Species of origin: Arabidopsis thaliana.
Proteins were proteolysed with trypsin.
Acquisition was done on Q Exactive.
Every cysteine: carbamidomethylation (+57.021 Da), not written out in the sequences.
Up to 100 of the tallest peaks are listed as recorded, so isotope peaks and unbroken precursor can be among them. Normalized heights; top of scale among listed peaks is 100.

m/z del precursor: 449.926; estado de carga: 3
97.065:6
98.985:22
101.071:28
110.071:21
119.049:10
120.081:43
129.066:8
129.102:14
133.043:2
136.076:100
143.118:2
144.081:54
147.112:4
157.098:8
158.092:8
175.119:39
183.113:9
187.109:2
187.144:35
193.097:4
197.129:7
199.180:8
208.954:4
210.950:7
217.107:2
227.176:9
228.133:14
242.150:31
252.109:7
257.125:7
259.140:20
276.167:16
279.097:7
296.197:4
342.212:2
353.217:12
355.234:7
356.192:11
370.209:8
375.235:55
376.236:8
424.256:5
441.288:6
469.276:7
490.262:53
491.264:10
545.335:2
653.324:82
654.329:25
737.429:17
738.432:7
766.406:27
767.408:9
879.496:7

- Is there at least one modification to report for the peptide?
  None.

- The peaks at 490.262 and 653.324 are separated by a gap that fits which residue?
  That is a gap of 163.062, so it matches tyrosine (Y) (residue mass 163.063).

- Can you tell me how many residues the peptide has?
  It contains 13 residues.

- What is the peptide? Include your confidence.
  1) GAVGALLIYDVTR	99%

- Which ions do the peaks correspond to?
  101.07 a2; 129.07 b2; 129.10 int(VG-CO); 136.08 Y immonium; 157.10 int(VG); 158.09 y1-NH3; 175.12 y1; 199.18 int(LL-CO); 227.18 int(LL); 228.13 b3; 242.15 int(GAL); 259.14 y2-NH3; 276.17 y2; 279.10 int(YD); 355.23 int(GALL); 356.19 b5; 375.24 y3; 376.24 y3 iso1; 469.28 b6; 490.26 y4; 491.26 y4 iso1; 653.32 y5; 654.33 y5 iso1; 766.41 y6; 767.41 y6 iso1; 879.50 y7

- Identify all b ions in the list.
  b2, b3, b5 and b6.